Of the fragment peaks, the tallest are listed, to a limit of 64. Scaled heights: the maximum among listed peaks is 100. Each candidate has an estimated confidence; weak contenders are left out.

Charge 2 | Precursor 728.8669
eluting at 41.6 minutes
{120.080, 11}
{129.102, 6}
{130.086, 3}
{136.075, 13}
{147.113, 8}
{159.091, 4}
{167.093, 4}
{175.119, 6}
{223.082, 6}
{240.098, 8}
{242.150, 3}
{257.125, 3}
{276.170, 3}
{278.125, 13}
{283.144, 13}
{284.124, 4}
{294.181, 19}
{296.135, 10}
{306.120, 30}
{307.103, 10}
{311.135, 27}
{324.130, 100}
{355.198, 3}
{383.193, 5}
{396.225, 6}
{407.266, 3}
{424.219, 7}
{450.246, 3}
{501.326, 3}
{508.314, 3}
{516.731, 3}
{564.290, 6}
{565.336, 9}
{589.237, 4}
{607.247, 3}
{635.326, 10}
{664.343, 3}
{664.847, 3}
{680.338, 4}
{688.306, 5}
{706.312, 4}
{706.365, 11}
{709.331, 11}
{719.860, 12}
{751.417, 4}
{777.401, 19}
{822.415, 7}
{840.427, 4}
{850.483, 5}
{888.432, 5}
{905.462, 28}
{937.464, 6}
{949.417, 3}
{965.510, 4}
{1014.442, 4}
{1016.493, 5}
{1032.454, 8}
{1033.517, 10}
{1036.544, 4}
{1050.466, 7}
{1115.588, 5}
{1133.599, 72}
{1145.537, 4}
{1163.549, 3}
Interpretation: [Gln->pyro-Glu]-QQALQQAAANFQR
Certainty: very high
Mods: cyclisation to pyroglutamate on the N-terminus; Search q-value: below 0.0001; Observed mass: 1455.719 Da; Stretches of unproven order: Q1-Q2, F11-Q12
Assignments: y8 at 905.46, b3 at 311.14, y7 at 777.40, a3 at 283.14, precursor-H2O 2+ at 719.86, y6 at 706.37, Imm-F at 120.08, y9 at 1033.52, y5 at 635.33, b2 at 240.10, b4 at 424.22, b8 at 822.42, y1 at 175.12, a4 at 396.23, y4 at 564.29, y9-NH3 at 1016.49, y8-NH3 at 888.43, b6 at 680.34, y3 at 450.25, internal-AAN at 257.13

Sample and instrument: The sample was obtained from Prevotella intermedia ATCC 25611 = DSM 20706. Conditions of this sample: strain: ATCC 25611. The protein sample was treated with trypsin for digestion. Instrument used: Orbitrap Fusion Lumos.